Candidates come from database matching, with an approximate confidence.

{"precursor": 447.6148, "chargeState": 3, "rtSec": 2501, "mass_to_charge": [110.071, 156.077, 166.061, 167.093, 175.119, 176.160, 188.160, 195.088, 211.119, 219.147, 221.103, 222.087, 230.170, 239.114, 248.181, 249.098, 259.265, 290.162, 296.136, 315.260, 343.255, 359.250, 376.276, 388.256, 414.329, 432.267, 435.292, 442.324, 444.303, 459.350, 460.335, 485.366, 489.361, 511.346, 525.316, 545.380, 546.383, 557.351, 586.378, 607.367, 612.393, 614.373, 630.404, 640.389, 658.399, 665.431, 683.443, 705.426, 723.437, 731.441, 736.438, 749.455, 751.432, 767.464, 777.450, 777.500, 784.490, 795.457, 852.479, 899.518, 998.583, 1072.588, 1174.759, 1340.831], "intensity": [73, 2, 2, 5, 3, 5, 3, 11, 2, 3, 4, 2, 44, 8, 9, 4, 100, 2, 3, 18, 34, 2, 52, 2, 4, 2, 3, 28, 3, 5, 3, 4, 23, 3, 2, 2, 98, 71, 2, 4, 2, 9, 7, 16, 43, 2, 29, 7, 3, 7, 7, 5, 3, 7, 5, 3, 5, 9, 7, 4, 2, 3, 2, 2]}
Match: (+229.16)-IVN(+0.98)THGIK(+229.16)
Reliability: 0.99
Alternative assignments: none
Mods: a TMT 6/10/11-plex tag on the N-terminus, deamidation on N3 and a TMT 6/10/11-plex tag on K8 | Molecular formula: C55[13C]8H107N13[15N]2O16 | Calculated mass: 1339.8229 Da | Mass error: -0.3 ppm | Matched intensity: 74% | Backbone bonds with an ion: 7 of 7 | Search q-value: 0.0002 | Species: Bacillus subtilis | Measured neutral mass: 1339.823 Da | Residues whose order the peaks leave open: none
Assignments: 110.071: imm(H); 167.093: internal HG-28; 195.088: internal HG; 211.119: internal TH-28; 221.103: internal TH-18; 230.170: tag ion; 239.114: internal TH; 296.136: internal THG; 315.260: a_1; 343.255: b_1; 359.250: y_1-17; 376.276: y_1; 414.329: a_2; 442.324: b_2; 489.361: y_2; 546.383: y_3; 557.351: b_3; 630.404: a_4; 640.389: b_4-18; 658.399: b_4; 665.431: y_4-18; 683.443: y_4; 767.464: y_5-17; 777.450: b_5-18; 784.490: y_5; 795.457: b_5; 852.479: b_6; 899.518: y_6; 998.583: y_7; 1340.831: precursor

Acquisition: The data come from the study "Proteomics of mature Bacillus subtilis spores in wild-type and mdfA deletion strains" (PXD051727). The sample originates from Bacillus subtilis PY79. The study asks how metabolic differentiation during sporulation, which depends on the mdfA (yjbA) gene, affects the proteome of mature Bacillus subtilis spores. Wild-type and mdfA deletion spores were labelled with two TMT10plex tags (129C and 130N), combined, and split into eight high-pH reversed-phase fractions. Experimental condition: strain: PY79; material: mature spores; extract: high pH reversed-phase peptide fraction; fraction: 5. Protein digestion was performed with trypsin. Spectrometer: Orbitrap Fusion.